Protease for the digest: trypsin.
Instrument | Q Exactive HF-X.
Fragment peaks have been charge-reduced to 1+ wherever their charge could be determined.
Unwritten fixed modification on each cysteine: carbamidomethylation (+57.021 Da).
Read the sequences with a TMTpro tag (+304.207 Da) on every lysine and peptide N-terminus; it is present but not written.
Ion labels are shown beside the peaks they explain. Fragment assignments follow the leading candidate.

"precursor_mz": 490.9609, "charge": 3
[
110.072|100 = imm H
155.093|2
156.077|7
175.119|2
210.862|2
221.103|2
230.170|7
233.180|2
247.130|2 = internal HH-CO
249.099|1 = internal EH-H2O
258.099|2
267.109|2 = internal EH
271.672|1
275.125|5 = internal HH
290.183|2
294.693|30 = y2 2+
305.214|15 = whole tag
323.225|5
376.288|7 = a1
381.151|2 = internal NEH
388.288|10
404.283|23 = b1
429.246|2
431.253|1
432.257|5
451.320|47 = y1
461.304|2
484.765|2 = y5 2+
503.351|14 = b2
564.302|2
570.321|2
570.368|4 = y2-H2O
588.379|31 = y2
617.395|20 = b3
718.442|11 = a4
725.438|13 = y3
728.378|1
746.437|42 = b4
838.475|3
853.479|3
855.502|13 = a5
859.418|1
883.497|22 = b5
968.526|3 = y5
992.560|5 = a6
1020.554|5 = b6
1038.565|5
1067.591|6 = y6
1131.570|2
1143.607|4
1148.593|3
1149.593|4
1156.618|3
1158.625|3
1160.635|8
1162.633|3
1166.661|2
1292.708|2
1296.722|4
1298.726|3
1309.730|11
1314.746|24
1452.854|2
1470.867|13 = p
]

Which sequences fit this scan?
- VVNEHHK	99%

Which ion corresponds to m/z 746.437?
The signal at m/z 746.437 is annotated b4: the first 4 residues (VVNE), charge 1+.

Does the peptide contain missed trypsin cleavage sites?
There are none.

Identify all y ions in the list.
y1, y2, y3, y5 and y6.